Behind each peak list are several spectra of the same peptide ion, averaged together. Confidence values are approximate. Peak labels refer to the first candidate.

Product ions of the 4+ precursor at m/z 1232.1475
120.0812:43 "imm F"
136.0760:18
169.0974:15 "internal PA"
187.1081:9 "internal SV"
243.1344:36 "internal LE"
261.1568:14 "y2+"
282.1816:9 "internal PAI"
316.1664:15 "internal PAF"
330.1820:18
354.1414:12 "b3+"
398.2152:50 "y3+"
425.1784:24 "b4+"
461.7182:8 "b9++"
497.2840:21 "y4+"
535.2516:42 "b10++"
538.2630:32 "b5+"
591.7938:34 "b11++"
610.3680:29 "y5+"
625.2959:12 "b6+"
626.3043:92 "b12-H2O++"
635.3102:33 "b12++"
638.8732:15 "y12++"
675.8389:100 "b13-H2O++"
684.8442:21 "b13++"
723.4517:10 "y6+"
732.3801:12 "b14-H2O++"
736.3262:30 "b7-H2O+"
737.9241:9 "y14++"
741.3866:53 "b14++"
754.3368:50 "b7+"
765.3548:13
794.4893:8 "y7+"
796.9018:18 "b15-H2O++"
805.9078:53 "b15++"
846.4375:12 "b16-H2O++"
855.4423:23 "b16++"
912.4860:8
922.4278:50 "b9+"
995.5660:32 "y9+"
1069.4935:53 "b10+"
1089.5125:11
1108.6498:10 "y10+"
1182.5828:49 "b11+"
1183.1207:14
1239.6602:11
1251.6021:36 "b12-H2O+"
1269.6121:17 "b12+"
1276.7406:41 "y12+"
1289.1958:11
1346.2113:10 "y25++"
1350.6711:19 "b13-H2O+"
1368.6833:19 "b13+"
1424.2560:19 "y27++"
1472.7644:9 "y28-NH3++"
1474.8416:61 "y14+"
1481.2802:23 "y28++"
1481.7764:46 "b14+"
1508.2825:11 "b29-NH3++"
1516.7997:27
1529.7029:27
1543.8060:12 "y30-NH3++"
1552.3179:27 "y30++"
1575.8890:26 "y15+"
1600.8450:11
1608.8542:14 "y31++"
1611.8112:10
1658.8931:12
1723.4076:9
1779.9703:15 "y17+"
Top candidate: DTHALSEPAFISVLEVLAANGVDVIVQENNGFTPTPAISNAILVHNK, 99%
Mods: none; Chemical formula: C220H350N58O70; Monoisotopic mass: 4924.5611 Da; Bonds covered: 29 of 46

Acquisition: Sampled organism(s): Escherichia coli. Frag. method: HCD.